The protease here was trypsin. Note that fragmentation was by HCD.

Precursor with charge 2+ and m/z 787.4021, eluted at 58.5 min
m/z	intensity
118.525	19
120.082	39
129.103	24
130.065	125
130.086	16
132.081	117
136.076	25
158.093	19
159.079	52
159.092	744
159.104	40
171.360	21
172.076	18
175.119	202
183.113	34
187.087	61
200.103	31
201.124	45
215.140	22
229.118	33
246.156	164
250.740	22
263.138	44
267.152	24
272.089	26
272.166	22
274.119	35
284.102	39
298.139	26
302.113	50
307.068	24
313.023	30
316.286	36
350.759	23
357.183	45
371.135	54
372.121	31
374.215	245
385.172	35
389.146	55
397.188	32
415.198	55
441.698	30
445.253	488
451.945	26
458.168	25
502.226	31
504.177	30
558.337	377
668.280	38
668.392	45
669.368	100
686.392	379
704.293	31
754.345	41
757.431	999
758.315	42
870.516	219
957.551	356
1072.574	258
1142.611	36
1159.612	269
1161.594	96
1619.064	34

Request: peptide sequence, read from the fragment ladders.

In neutral form, the 2+ precursor at m/z 787.4021 has a mass of 1572.790 Da.

Series: y; read from: C-terminus; start: water plus a proton (19.018):
y1 175.119: +156.101 = R
y2 246.156: +71.037 = A
y3 374.215: +128.059 = Q
y4 445.253: +71.038 = A
y5 558.337: +113.084 = L/I
y6 686.392: +128.055 = Q
y7 757.431: +71.039 = A
y8 870.516: +113.085 = L/I
y9 957.551: +87.035 = S
y10 1072.574: +115.023 = D
y11 1159.612: +87.038 = S
Mass difference, last y ion to MH+: 414.18 = a gap of unknown composition

From the N-terminus, the b series, with one proton (1.007) as its origin:
b2 229.118: +228.111 = a gap (could be D + L/I, or E + V, or M + P, in either order)
b3 415.198: +186.080 = W
b4 502.226: +87.028 = S
b6 704.293: +202.067 = a gap (could be A + M, or D + S, in either order)

Partial sequence: [gap 228.111]WSDSLAQLAQAR. Any L could be I.

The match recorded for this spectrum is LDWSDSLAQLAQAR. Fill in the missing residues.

- LD: calculated 228.111, observed 228.111
The whole peptide comes to 1572.790 Da, against 1572.790 measured.

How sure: almost certain
Peak identities: 757.431 is y7, 159.092 is immonium W, 445.253 is y4, 686.392 is y6, 558.337 is y5, 957.551 is y9, 1159.612 is y11, 1072.574 is y10, 374.215 is y3, 870.516 is y8, 175.119 is y1, 246.156 is y2, 669.368 is y6-NH3, 415.198 is b3, 389.146 is int DWS, 371.135 is int DWS-H2O, 302.113 is int DW, 357.183 is y3-NH3, 201.124 is a2, 274.119 is int WS, 229.118 is b2, 397.188 is b3-H2O, 502.226 is b4, 200.103 is int AQ, 704.293 is b6, 158.093 is y1-NH3